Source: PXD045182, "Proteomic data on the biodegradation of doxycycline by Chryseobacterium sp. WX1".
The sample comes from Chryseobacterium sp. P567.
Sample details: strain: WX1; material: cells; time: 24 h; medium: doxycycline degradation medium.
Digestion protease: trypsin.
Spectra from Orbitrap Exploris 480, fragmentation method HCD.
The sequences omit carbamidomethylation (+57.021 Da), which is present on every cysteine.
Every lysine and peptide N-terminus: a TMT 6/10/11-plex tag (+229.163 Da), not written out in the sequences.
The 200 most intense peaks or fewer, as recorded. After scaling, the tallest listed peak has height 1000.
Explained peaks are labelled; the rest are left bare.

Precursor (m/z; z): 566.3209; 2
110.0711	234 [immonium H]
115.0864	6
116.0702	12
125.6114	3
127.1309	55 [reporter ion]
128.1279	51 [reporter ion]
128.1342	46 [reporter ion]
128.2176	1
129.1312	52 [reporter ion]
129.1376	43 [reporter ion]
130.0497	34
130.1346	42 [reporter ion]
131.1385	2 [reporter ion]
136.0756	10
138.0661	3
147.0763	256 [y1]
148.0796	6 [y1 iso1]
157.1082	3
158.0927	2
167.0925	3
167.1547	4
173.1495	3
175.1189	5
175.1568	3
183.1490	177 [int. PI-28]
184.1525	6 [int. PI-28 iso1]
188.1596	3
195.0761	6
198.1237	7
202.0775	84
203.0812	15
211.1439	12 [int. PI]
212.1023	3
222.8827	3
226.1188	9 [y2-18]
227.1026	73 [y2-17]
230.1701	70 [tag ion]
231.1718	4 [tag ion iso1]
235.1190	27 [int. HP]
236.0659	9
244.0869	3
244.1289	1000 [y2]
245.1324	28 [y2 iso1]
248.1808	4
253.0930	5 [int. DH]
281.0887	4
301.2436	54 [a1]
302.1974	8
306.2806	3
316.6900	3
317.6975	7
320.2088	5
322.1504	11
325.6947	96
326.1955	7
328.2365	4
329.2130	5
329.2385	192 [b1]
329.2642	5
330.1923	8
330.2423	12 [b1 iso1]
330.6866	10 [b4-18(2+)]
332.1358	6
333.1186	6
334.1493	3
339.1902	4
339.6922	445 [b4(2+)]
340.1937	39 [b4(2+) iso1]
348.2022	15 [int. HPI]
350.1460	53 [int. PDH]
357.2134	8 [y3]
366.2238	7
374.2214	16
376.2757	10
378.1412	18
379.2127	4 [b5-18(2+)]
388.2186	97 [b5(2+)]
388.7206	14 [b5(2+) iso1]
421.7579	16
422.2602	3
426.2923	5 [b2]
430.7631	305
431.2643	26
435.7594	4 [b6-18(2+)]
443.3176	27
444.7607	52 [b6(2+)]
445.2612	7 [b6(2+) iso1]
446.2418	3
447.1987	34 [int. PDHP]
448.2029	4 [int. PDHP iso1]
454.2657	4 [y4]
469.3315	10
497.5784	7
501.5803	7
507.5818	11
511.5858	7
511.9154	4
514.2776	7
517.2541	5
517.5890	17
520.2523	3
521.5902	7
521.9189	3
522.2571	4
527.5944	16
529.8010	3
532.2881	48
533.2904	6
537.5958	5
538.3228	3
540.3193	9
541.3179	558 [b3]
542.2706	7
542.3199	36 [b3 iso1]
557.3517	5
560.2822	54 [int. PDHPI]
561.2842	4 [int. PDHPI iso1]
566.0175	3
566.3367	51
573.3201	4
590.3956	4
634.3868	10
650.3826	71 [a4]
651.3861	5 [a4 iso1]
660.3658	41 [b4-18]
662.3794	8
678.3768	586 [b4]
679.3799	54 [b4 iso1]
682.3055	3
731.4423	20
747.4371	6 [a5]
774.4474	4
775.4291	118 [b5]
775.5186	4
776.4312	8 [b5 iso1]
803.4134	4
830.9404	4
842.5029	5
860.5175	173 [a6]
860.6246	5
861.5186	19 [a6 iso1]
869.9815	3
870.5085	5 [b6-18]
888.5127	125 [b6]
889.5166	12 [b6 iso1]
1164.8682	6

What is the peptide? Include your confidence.
VPDHPIPQ
Probability: 99%
Lower-ranked matches: none

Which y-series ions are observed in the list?
y1, y2, y3 and y4.